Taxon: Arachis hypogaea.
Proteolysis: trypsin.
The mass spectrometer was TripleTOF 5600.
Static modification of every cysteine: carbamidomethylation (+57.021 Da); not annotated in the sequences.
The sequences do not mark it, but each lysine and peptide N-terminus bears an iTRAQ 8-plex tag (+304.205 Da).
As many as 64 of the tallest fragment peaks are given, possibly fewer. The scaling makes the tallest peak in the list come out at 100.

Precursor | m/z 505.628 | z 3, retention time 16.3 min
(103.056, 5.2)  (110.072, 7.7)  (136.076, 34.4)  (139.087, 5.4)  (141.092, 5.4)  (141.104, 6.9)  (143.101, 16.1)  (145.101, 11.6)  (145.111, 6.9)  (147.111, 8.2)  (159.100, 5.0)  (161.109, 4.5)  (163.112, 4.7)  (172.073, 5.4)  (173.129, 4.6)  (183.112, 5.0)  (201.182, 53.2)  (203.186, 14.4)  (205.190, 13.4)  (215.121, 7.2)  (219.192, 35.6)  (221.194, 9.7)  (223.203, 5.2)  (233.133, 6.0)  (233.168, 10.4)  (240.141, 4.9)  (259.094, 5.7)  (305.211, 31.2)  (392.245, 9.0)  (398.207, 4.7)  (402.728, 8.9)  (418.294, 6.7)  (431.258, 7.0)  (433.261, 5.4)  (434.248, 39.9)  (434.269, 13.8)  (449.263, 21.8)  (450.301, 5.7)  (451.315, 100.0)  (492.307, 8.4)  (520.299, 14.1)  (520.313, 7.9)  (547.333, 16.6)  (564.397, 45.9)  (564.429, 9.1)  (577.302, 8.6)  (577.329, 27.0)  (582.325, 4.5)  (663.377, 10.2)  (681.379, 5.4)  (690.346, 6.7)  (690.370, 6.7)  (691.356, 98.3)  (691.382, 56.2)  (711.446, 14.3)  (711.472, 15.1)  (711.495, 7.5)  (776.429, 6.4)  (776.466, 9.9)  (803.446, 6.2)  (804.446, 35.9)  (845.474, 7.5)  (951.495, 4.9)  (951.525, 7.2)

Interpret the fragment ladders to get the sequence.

Precursor m/z 505.628, charge 3+, neutral mass 1513.862 Da.

y series, C-terminal end first, starting from the mass of water plus a proton (19.018):
y1 451.315: +432.297 = K(+304.21)
y2 564.397: +113.082 = L/I
y3 711.472: +147.075 = F
From the end of the y ladder to the whole peptide (MH+): 803.40 = an unresolved gap

b series, reading in from the N-terminus, initial value a proton (1.007):
b1 392.245: +391.238 = S with the terminal +304.21
b2 449.263: +57.018 = G
b3 520.299: +71.036 = A
b4 577.329: +57.030 = G
b5 691.356: +114.027 = N
b6 804.446: +113.090 = L/I
b7 951.525: +147.079 = F
Spacing between the final b ion and MH+ minus water: 545.33 = an unresolved gap

The matching sequence is SGAGNIFIK, which has a calculated mass of 1513.908 Da. Caveat: nothing in these steps tells L from I.

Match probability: 0.99
Ions assigned: intact tag = 305.211 | b1 = 392.245 | b2-H2O = 431.258 | b2 = 449.263 | y1 = 451.315 | a3 = 492.307 | b3 = 520.299 | y2 = 564.397 | b4 = 577.329 | b5 = 691.356 | y3 = 711.472 | b6 = 804.446 | b7 = 951.525